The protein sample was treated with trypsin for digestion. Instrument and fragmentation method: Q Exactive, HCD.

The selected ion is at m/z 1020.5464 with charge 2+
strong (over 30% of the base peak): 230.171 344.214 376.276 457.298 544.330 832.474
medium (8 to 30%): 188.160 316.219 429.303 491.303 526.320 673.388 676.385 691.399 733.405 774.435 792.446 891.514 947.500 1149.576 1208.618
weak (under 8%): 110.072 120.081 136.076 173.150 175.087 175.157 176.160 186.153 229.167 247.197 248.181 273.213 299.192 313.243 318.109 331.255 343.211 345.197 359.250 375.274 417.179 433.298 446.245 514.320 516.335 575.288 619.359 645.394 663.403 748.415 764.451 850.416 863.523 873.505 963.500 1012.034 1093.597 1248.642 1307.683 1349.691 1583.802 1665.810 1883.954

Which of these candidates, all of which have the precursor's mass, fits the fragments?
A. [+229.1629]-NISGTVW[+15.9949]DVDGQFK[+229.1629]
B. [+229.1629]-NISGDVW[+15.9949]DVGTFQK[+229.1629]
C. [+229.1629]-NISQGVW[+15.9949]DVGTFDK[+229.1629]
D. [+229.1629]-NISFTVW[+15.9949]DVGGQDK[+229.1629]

D = [+229.1629]-NISFTVW[+15.9949]DVGGQDK[+229.1629]. Matched b and y ions: 5 for A, 5 for B, 6 for C and 21 for D.

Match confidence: good, 90%
Peaks accounted for: 376.28 [y1], 491.30 [y2], 619.36 [y3], 676.39 [y4], 733.41 [y5], 832.47 [y6], 947.50 [y7], 1149.58 [y8], 575.29 [y8^2], 1248.64 [y9], 1349.69 [y10], 1583.80 [y12], 344.21 [b1], 457.30 [b2], 544.33 [b3], 691.40 [b4], 792.45 [b5], 891.51 [b6], 1093.60 [b7], 1208.62 [b8], 1307.68 [b9], 359.25 [y1-NH3], 526.32 [b3-H2O], 673.39 [b4-H2O], 774.44 [b5-H2O], 873.51 [b6-H2O], 316.22 [a1], 429.30 [a2], 516.34 [a3], 663.40 [a4], 764.45 [a5], 863.52 [a6], 1012.03 [prec-NH3^2], 318.11 [int(W[+15.9949]D)], 417.18 [int(VW[+15.9949]D)], 120.08 [immonium F], 230.17 [cleaved tag]